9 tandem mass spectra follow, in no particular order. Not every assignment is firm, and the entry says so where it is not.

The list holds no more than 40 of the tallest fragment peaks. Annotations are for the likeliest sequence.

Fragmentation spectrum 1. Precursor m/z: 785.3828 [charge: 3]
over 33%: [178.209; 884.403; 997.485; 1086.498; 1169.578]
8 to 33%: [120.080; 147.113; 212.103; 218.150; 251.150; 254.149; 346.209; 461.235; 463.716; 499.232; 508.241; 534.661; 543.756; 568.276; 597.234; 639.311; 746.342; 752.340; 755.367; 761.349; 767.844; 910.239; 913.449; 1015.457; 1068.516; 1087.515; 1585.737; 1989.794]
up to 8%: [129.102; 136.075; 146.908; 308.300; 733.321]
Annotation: 147.113 = y1 +K, 218.150 = y2 +A, 884.403 = y8, 997.485 = y9 +L, 1068.516 = y10 +A, 1169.578 = y11 +T, 251.150 = b2 +LH, 1015.457 = b9, 508.241 = b9(2+), 1086.498 = b10 +A, 543.756 = b10(2+), 1585.737 = b15, 129.102 = y1-H2O, 752.340 = y7-NH3, 463.716 = b8-H2O(2+), 499.232 = b9-H2O(2+), 120.080 = F immonium
Best hit: LHPM[Oxidation]SQFSAAVTALN[Deamidated]SESTFAK
How sure: 75%
Not ruled out: none in contention
Precursor neutral mass: 2353.127 Da

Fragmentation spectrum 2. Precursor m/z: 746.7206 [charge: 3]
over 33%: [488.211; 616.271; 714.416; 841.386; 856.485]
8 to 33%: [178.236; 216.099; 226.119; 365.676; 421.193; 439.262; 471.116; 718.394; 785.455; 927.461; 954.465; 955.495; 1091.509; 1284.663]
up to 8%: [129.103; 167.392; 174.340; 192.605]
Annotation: 714.416 = y6, 785.455 = y7 +A, 856.485 = y8 +A, 488.211 = b4, 616.271 = b5 +Q, 841.386 = b7 +PQ, 421.193 = b7(2+), 954.465 = b8 +I, 129.103 = y1-H2O, 216.099 = internal NT, 226.119 = internal QP
Best hit: RTN[Deamidated]DQPQINTNVAAPNKVEK
How sure: 85%
Not ruled out: none in contention
Calculated monoisotopic mass: 2237.1400 Da; Mass error: -0.0 ppm; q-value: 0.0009; Precursor neutral mass: 2237.140 Da; Order taken from the database: R1-D4, P6-Q7, N9-V12, P15-K20

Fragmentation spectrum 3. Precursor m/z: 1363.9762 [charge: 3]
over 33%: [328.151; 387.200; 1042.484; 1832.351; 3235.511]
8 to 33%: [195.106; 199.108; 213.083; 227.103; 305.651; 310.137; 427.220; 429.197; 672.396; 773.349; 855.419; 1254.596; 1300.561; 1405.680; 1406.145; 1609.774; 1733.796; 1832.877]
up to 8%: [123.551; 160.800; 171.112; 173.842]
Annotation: 387.200 = y3 +PDR, 773.349 = y7, 1042.484 = y10 +PTA, 1300.561 = y12 +EE, 1609.774 = y15 +PIV, 1254.596 = y36(3+), 199.108 = b2 +TP, 328.151 = b3 +E, 429.197 = b4 +T, 855.419 = b8, 310.137 = b3-H2O, 171.112 = a2, 227.103 = internal PE, 427.220 = internal ETPV
Best hit: TPETPVTEPITNGSSAPETPKEESPIVEEPTAPSSDPDR with an M+1 precursor
How sure: 30%
Not ruled out: TPETPVTEPITN[Deamidated]GSSAPETPKEESPIVEEPTAPSSDPDR [30%]
The 1 Da shift has two readings: isotope or deamidation.
Precursor neutral mass: 4088.907 Da (M+1 peak)

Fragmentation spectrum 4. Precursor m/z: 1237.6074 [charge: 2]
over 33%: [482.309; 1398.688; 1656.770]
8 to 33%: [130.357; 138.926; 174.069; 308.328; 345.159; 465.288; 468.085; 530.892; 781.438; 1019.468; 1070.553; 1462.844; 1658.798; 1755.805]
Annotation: 482.309 = y4, 781.438 = y7 +APM, 1398.688 = y16, 1656.770 = y18 +EE, 1755.805 = y19 +V, 465.288 = y4-NH3
Best hit: LEFQSLVEESGGGAGGSSAPMPPLR with an M+1 precursor
How sure: 60%
Not ruled out: none in contention
Precursor neutral mass: 2473.200 Da (M+1 peak)

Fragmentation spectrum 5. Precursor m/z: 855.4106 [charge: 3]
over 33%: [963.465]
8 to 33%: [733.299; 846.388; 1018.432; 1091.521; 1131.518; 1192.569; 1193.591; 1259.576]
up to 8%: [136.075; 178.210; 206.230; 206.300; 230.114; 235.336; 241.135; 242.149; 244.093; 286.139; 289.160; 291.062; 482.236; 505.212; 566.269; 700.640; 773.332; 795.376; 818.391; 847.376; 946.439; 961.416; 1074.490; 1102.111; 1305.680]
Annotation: 289.160 = y3 +GGR, 566.269 = y6 +GGY, 795.376 = y8 +TQ, 963.465 = y10 +PA, 482.236 = y10(2+), 1091.521 = y11 +Q, 1192.569 = y12 +T, 847.376 = b7, 961.416 = b8 +N, 1018.432 = b9 +G, 1131.518 = b10 +L, 1259.576 = b11 +Q, 946.439 = y10-NH3, 1074.490 = y11-NH3, 505.212 = b4-H2O, 230.114 = internal TQ, 242.149 = internal LQ, 136.075 = Y immonium
Best hit: M[Oxidation]LDFN[Ammonia-loss]NINGLQLTQPATQGGYGGR
How sure: 15%
Not ruled out: M[Oxidation]LDFNN[Ammonia-loss]INGLQLTQPATQGGYGGR [15%]; M[Oxidation]LDFNNIN[Ammonia-loss]GLQLTQPATQGGYGGR [10%]
These differ only in where the modification sits.
Precursor neutral mass: 2563.210 Da

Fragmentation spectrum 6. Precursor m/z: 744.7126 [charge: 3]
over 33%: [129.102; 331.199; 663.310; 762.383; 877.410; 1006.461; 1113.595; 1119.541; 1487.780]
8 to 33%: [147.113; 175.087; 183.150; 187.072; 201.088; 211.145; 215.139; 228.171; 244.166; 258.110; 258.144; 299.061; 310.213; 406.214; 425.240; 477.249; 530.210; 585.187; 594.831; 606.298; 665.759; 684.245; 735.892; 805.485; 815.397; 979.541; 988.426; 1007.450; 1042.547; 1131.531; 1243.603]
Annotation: 147.113 = y1 +K, 406.214 = y3 +MQ, 477.249 = y4 +A, 606.298 = y5 +E, 663.310 = y6 +G, 762.383 = y7 +V, 877.410 = y8 +D, 1006.461 = y9 +E, 1119.541 = y10 +L, 228.171 = b2 +VK, 1042.547 = b9, 1113.595 = b10 +A, 735.892 = b13(2+) +LED, 129.102 = y1-H2O, 258.144 = y2-NH3, 988.426 = y9-H2O, 211.145 = b2-NH3, 187.072 = internal GE, 201.088 = internal EA, 258.110 = internal GEA, 310.213 = internal PLV, 425.240 = internal PLVD
Best hit: VKPLVDSTW[Oxidation]ALEDVGEAMQK
How sure: 60%
Not ruled out: VKP[Oxidation]LVDSTWALEDVGEAMQK [5%]
These differ only in where the modification sits.
Precursor neutral mass: 2231.116 Da

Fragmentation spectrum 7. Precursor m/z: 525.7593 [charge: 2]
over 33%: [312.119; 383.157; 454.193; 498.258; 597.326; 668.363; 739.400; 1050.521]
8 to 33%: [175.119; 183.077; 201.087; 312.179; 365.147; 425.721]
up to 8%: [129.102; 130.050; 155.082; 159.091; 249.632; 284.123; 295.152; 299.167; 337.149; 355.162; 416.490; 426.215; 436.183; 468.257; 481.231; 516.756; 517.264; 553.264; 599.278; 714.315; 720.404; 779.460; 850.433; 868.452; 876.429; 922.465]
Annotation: 175.119 = y1 +R, 312.179 = y2 +H, 498.258 = y3 +W, 597.326 = y4 +V, 299.167 = y4(2+), 668.363 = y5 +A, 739.400 = y6 +A, 850.433 = y7 +E[Dehydrated], 425.721 = y7(2+), 201.087 = b2 +EA, 312.119 = b3 +E[Dehydrated], 383.157 = b4 +A, 454.193 = b5 +A, 553.264 = b6 +V, 295.152 = y2-NH3, 481.231 = y3-NH3, 183.077 = b2-H2O, 365.147 = b4-H2O, 436.183 = b5-H2O, 284.123 = a3, 355.162 = a4, 516.756 = prec-H2O(2+), 159.091 = W immonium
Best hit: EAE[Dehydrated]AAVWHR
How sure: 90%
Not ruled out: none in contention
Calculated monoisotopic mass: 1049.5043 Da; Mass error: -0.2 ppm; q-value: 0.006; Precursor neutral mass: 1049.504 Da; Order taken from the database: E1-A2

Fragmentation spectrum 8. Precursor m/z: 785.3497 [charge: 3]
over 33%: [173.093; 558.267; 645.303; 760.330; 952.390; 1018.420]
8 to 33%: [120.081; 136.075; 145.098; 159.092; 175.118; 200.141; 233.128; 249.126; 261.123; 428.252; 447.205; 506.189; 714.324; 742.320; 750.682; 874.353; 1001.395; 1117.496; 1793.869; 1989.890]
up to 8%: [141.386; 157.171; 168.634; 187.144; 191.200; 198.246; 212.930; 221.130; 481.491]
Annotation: 175.118 = y1 +R, 558.267 = y4 +GYY, 645.303 = y5 +S, 760.330 = y6 +N[Deamidated], 874.353 = y7 +N, 1018.420 = y9 +GS, 1117.496 = y10 +V, 173.093 = b2 +TA, 742.320 = y6-H2O, 1001.395 = y9-NH3, 145.098 = a2, 233.128 = internal PY-CO, 261.123 = internal PY, 447.205 = internal PYW, 506.189 = internal FEND, 120.081 = F immonium, 136.075 = Y immonium, 159.092 = W immonium
Best hit: TALPYWFENDVGSNN[Deamidated]SGYYR
How sure: 85%
Not ruled out: none in contention
Calculated monoisotopic mass: 2353.0287 Da; Mass error: -0.6 ppm; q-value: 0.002; Precursor neutral mass: 2353.027 Da; Order taken from the database: T1-A2, L3-D10, G12-S13, G17-Y19

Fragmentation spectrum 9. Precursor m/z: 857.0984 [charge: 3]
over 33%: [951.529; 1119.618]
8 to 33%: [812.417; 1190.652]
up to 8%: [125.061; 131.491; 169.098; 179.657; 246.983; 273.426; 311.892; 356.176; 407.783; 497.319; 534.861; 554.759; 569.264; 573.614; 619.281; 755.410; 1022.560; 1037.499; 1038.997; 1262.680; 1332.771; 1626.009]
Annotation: 497.319 = y4, 755.410 = y6 +EE, 951.529 = y8 +PV, 1022.560 = y9 +A, 1119.618 = y10 +P, 1190.652 = y11 +A, 1037.499 = b9, 554.759 = b10(2+) +A, 619.281 = b11(2+) +E, 356.176 = a3, 169.098 = internal AP
Best hit: [Carbamyl]-GPWNKPQADAEAAAPAPVEEPKPR
How sure: 35%
Not ruled out: none in contention
Precursor neutral mass: 2568.273 Da

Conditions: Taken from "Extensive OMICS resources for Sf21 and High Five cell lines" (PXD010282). The study's record names Spodoptera frugiperda and Trichoplusia ni. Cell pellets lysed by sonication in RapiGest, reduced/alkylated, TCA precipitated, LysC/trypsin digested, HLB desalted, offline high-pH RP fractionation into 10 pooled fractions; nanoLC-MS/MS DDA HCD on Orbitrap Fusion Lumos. enzyme=trypsin. Note that fragments of known charge are reported as if singly charged.